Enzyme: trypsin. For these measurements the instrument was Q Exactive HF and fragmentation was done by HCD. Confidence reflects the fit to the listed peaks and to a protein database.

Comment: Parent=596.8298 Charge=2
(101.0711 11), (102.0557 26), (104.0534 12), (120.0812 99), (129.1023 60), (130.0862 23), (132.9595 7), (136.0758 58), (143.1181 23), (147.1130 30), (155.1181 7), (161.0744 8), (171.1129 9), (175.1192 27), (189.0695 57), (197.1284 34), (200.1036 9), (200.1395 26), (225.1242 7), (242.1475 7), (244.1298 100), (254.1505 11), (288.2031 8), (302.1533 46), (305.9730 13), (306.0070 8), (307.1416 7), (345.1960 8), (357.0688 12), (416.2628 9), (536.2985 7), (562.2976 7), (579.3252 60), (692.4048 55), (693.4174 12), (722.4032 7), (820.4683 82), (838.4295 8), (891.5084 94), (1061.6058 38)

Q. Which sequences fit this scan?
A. {"MGLAQLYQLR": "99%"}

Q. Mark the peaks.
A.
101.0711	imm. Q
104.0534	imm. M
136.0758	imm. Y
143.1181	int GL-CO
161.0744	a2+
171.1129	int GL
175.1192	y1+
189.0695	b2+
200.1036	int AQ
288.2031	y2+
302.1533	b3+
416.2628	y3+
562.2976	y4-NH3+
579.3252	y4+
692.4048	y5+
820.4683	y6+
891.5084	y7+
1061.6058	y9+